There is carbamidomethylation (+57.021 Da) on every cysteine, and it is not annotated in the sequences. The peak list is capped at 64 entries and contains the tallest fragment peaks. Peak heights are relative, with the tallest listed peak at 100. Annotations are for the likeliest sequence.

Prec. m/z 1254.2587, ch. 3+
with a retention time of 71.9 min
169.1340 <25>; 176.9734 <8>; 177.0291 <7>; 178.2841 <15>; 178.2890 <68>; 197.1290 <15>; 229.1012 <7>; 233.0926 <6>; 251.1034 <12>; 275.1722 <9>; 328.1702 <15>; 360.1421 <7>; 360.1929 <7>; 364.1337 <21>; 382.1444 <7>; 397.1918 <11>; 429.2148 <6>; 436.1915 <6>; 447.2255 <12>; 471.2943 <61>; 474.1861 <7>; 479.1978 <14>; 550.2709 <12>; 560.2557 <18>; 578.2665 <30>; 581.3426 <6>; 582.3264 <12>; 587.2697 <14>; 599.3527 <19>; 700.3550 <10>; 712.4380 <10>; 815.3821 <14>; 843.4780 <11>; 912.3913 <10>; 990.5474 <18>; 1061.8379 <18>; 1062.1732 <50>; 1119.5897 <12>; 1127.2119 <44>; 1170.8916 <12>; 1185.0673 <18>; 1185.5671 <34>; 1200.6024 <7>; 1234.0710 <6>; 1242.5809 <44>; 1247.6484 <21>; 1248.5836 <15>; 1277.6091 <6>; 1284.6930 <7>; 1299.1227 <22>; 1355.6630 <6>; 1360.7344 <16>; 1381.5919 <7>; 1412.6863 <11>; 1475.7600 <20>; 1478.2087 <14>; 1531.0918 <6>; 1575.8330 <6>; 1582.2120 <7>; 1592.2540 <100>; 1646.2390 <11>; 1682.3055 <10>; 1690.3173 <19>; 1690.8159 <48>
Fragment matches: y3 at 275.1722, y5 at 471.2943, y6 at 599.3527, y7 at 712.4380, y8 at 843.4780, y9 at 990.5474, y10 at 1119.5897, y11 at 1247.6484, y12 at 1360.7344, y13 at 1475.7600, y22++ at 1185.0673, y23++ at 1242.5809, y24++ at 1299.1227, y25++ at 1355.6630, y26++ at 1412.6863, y27++ at 1478.2087, y29++ at 1592.2540, y31++ at 1690.3173, y31+++ at 1127.2119, y32+++ at 1170.8916, b2 at 251.1034, b3 at 382.1444, b4 at 479.1978, b5 at 578.2665, b11 at 1277.6091, y6-NH3 at 582.3264, y23-NH3++ at 1234.0710, b2-H2O at 233.0926, b3-H2O at 364.1337, b5-H2O at 560.2557, a5 at 550.2709, p-NH3+++ at 1248.5836, int(PV-CO) at 169.1340, int(PV) at 197.1290, int(MP) at 229.1012, int(MPV) at 328.1702, int(PMM) at 360.1421, int(PMMN) at 474.1861, int(PMMNI) at 587.2697, int(PMMNII) at 700.3550, y22++ isotope at 1185.5671, y31++ isotope at 1690.8159
Candidate sequences:
1. YSMPVPMMNIIN(deam)GGEHADNNVDIQEFMIQPVGAK [80%]
2. YSMPVPMMNIINGGEHADN(deam)NVDIQEFMIQPVGAK [5%]
3. YSMPVPMMNIINGGEHADNN(deam)VDIQEFMIQPVGAK [5%]
The doubt is over which residue is modified.
Protein match: Enolase (eno, P0A6Q1)
Protein's organism: Escherichia coli

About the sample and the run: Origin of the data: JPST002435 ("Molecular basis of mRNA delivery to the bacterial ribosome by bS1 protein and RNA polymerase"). Species: Escherichia coli. The sample: fraction: peptide SEC fraction 5. Proteins were cut into peptides with trypsin. Peptides were fragmented with HCD and the spectra were recorded on Orbitrap Fusion Lumos.